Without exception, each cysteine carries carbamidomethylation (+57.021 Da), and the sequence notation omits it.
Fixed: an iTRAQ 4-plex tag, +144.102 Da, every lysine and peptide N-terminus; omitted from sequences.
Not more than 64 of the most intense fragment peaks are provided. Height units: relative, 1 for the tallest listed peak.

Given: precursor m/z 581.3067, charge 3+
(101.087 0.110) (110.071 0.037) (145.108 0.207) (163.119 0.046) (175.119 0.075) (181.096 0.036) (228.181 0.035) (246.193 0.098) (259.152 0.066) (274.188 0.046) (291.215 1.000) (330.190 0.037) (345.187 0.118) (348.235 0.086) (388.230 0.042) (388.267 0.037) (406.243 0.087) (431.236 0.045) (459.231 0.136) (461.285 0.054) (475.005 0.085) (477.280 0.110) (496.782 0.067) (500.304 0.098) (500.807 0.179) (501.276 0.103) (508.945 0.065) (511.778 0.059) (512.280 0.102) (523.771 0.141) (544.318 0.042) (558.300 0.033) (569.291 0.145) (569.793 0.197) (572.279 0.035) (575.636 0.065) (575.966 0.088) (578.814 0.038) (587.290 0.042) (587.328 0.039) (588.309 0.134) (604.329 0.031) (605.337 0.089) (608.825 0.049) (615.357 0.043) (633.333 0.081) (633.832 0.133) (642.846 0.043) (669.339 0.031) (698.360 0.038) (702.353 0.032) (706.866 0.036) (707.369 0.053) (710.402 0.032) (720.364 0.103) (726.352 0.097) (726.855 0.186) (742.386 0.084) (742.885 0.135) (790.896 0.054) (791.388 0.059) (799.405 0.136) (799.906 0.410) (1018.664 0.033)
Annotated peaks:
145.108 → cleaved tag
259.152 → b1
274.188 → y1-NH3
291.215 → y1
330.190 → b2
388.230 → y2-H2O
406.243 → y2
431.236 → a3
459.231 → b3
477.280 → y3
496.782 → y6++
511.778 → b6++
569.291 → b7++
569.793 → b7++ 13C
575.636 → parent-NH3+++
575.966 → parent-NH3+++ 13C
587.290 → b4
587.328 → y4-H2O
588.309 → y4-NH3
605.337 → y4
633.832 → y8-NH3++
702.353 → y5-H2O
706.866 → y9++
707.369 → y9++ 13C
720.364 → y5
726.352 → b10++
742.386 → y10++
742.885 → y10++ 13C
What it could be:
* NAEQYKDQADK - 99%
Modifications: only the fixed ones
Monoisotopic mass: 1740.9008 Da
Matched intensity: 54%
Cleavages seen: 10 of 10
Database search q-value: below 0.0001
Organism: Homo sapiens
Residues whose order the peaks leave open: none

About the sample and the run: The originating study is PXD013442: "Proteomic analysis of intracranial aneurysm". Material from Homo sapiens was analysed. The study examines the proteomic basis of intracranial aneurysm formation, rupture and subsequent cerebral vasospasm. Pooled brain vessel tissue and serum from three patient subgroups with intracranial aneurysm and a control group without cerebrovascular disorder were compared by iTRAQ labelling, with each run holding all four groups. Conditions of this sample: material: brain vessel tissue; groups in itraq mix: control and three intracranial aneurysm subgroups (pooled). Enzymatic digestion was performed using trypsin. Mass spectrometer: LTQ Orbitrap. Fragmentation method: HCD.